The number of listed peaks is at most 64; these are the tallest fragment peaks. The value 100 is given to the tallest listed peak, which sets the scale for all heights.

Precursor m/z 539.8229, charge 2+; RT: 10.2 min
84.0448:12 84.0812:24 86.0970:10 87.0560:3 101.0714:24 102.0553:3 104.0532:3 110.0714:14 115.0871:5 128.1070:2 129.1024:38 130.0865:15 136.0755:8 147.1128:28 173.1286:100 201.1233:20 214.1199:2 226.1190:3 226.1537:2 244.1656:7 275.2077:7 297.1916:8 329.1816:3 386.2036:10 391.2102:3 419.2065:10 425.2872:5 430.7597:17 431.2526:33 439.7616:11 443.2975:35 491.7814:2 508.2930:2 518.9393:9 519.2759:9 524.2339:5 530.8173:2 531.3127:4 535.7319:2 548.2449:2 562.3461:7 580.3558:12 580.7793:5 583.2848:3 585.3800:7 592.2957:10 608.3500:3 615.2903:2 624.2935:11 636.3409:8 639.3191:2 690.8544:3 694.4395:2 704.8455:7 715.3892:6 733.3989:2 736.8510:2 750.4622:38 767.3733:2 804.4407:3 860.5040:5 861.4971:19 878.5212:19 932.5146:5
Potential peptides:
* SIQGIHPAKK 0.99
Molecular formula: C48H83N15O13 | Error: +1.6 ppm | Matched intensity: 75% | Cleavages seen: 8 of 9 | Protein: RNA-binding protein 33 (RBM33, Q96EV2) | Neutral mass: 1077.631 Da | Residues the ladder does not order: S1-I2
Peak annotations: 147.1128 y1, 275.2077 y2, 443.2975 y4, 580.3558 y5, 750.4622 y7, 878.5212 y8, 439.7616 y8++, 201.1233 b2, 329.1816 b3, 386.2036 b4, 636.3409 b6, 733.3989 b7, 804.4407 b8, 129.1024 y1-H2O, 130.0865 y1-NH3, 425.2872 y4-H2O, 861.4971 y8-NH3, 431.2526 y8-NH3++, 715.3892 b7-H2O, 173.1286 a2, 608.3500 a6, 530.8173 parent-H2O++, 531.3127 parent-NH3++, 297.1916 internal-PAK, 84.0448 imm. Q-NH3, 84.0812 imm. K-NH3, 86.0970 imm. L/I, 101.0714 imm. Q, 110.0714 imm. H

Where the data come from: The sample was taken from Homo sapiens. Recorded for this sample: strain: U2OS; treatment: hydroxyurea; time: 24 h; extract: His10-SUMO-2 conjugate purification (denaturing). Cleavage enzyme: trypsin. Fragment ions were generated by HCD.